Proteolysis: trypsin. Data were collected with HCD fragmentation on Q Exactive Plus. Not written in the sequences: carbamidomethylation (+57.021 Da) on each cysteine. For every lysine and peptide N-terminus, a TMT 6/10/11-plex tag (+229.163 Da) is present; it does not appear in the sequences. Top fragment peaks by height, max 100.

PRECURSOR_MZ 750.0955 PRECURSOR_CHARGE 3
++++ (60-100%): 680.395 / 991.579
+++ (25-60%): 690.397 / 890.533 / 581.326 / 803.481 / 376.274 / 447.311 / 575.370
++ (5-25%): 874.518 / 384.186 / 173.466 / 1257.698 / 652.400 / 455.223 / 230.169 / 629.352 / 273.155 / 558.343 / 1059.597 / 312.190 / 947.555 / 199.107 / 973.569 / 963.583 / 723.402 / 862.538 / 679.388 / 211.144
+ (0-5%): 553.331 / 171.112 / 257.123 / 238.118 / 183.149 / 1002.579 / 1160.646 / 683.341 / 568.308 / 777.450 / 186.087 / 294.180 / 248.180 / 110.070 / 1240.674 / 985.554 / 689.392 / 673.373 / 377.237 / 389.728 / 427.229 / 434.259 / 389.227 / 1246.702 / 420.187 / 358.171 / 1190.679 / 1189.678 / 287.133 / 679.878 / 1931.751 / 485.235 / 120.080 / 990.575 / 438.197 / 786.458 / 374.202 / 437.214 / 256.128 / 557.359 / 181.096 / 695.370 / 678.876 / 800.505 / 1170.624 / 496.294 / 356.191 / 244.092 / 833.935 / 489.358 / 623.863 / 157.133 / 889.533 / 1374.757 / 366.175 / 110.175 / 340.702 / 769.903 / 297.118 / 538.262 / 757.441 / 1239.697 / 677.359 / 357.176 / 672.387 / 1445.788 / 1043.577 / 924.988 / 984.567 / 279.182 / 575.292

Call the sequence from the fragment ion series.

With a charge of 3+, the precursor at m/z 750.0955 amounts to 2247.265 Da as a neutral molecule.

Start at 19.018 (water plus a proton) and follow the y series from the C-terminus:
y1 376.274: +357.256 = K(+229.16)
y2 447.311: +71.037 = A
y3 575.370: +128.059 = Q
y4 690.397: +115.027 = D
y5 803.481: +113.084 = L/I
y6 874.518: +71.037 = A
y7 1002.579: +128.061 = Q
y8 1059.597: +57.018 = G
y9 1160.646: +101.049 = T
y10 1257.698: +97.052 = P
Spacing between the final y ion and MH+: 990.57 = a gap of unknown composition

b-ion ladder, read starting at the N-terminus, from a single proton (1.007):
b1 377.237: +376.230 = F with the terminal +229.16
b2 434.259: +57.022 = G
b3 581.326: +147.067 = F
b4 680.395: +99.069 = V
b5 777.450: +97.055 = P
b6 890.533: +113.083 = L/I
b7 991.579: +101.046 = T
b9 1189.678: +198.099 = a gap that could be P + T
b10 1246.702: +57.024 = G
b11 1374.757: +128.055 = Q
b12 1445.788: +71.031 = A

FGFVPLTPTGQAIDQAK is the matched peptide, and its calculated mass is 2247.267 Da. The masses do not tell L from I, so that choice is not read from the ladders.

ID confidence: almost certain, 99%
Labelled peaks:
| m/z | ion |
|---|---|
| 376.274 | y1 |
| 447.311 | y2 |
| 575.370 | y3 |
| 690.397 | y4 |
| 803.481 | y5 |
| 874.518 | y6 |
| 1002.579 | y7 |
| 1059.597 | y8 |
| 1160.646 | y9 |
| 1257.698 | y10 |
| 629.352 | y10(2+) |
| 679.878 | y11(2+) |
| 377.237 | b1 |
| 434.259 | b2 |
| 581.326 | b3 |
| 680.395 | b4 |
| 777.450 | b5 |
| 890.533 | b6 |
| 991.579 | b7 |
| 1189.678 | b9 |
| 1246.702 | b10 |
| 1374.757 | b11 |
| 1445.788 | b12 |
| 557.359 | y3-H2O |
| 558.343 | y3-NH3 |
| 672.387 | y4-H2O |
| 673.373 | y4-NH3 |
| 786.458 | y5-NH3 |
| 984.567 | y7-H2O |
| 985.554 | y7-NH3 |
| 1239.697 | y10-H2O |
| 1240.674 | y10-NH3 |
| 973.569 | b7-H2O |
| 553.331 | a3 |
| 652.400 | a4 |
| 862.538 | a6 |
| 963.583 | a7 |
| 171.112 | TP-CO internal |
| 181.096 | TP-H2O internal |
| 183.149 | PL-CO internal |
| 186.087 | GQ internal |
| 199.107 | TP internal |
| 211.144 | PL internal |
| 238.118 | PTG-H2O internal |
| 244.092 | DQ internal |
| 256.128 | PTG internal |
| 257.123 | GQA internal |
| 287.133 | TGQ internal |
| 294.180 | PLT-H2O internal |
| 312.190 | PLT internal |
| 357.176 | IDQ internal |
| 358.171 | TGQA internal |
| 384.186 | PTGQ internal |
| 455.223 | PTGQA internal |
| 568.308 | PTGQAI internal |
| 120.080 | imm(F) |
| 230.169 | tag ion |
| 1190.679 | b9 isotope |